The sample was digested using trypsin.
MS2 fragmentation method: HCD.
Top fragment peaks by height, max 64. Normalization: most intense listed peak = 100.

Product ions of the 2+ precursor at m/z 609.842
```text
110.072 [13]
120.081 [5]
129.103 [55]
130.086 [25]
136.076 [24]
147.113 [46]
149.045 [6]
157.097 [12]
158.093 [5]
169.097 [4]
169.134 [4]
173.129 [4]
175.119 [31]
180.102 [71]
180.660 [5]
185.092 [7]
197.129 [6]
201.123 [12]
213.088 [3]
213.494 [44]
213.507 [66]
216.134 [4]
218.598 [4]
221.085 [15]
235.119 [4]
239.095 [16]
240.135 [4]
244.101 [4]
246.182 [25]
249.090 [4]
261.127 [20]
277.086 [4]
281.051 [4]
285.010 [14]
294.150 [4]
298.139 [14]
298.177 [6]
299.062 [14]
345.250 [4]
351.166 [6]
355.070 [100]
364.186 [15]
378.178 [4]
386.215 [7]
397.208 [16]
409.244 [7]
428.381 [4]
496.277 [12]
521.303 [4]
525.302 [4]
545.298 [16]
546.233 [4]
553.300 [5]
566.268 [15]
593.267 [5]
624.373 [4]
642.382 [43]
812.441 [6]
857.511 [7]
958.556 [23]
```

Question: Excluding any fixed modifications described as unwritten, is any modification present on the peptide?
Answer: Yes, oxidation on M2.

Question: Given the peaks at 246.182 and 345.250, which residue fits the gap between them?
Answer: Taking the difference yields 99.068, in agreement with valine (V), residue mass 99.068.

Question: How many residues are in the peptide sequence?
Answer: 11 residues in total.

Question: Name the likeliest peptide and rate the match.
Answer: LM(ox)TSKPAEVVK (confidence 99%)

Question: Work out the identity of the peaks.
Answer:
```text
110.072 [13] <n/a>
120.081 [5] <n/a>
129.103 [55] <y1-H2O>
130.086 [25] <y1-NH3>
136.076 [24] <n/a>
147.113 [46] <y1>
149.045 [6] <n/a>
157.097 [12] <n/a>
158.093 [5] <n/a>
169.097 [4] <n/a>
169.134 [4] <n/a>
173.129 [4] <n/a>
175.119 [31] <n/a>
180.102 [71] <n/a>
180.660 [5] <n/a>
185.092 [7] <n/a>
197.129 [6] <b2-CH4SO>
201.123 [12] <n/a>
213.088 [3] <n/a>
213.494 [44] <n/a>
213.507 [66] <n/a>
216.134 [4] <n/a>
218.598 [4] <n/a>
221.085 [15] <n/a>
235.119 [4] <n/a>
239.095 [16] <n/a>
240.135 [4] <n/a>
244.101 [4] <n/a>
246.182 [25] <y2>
249.090 [4] <n/a>
261.127 [20] <b2>
277.086 [4] <n/a>
281.051 [4] <n/a>
285.010 [14] <n/a>
294.150 [4] <n/a>
298.139 [14] <int(PAE)>
298.177 [6] <b3-CH4SO>
299.062 [14] <n/a>
345.250 [4] <y3>
351.166 [6] <n/a>
355.070 [100] <n/a>
364.186 [15] <n/a>
378.178 [4] <n/a>
386.215 [7] <n/a>
397.208 [16] <int(PAEV)>
409.244 [7] <n/a>
428.381 [4] <n/a>
496.277 [12] <int(PAEVV)>
521.303 [4] <y10-CH4SO++>
525.302 [4] <n/a>
545.298 [16] <n/a>
546.233 [4] <n/a>
553.300 [5] <y10++>
566.268 [15] <n/a>
593.267 [5] <n/a>
624.373 [4] <y6-H2O>
642.382 [43] <y6>
812.441 [6] <n/a>
857.511 [7] <y8>
958.556 [23] <y9>
```

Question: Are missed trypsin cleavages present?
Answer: Zero.

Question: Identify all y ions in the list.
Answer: y1, y2, y3, y6, y8, y9 and y10.

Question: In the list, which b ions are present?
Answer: b2.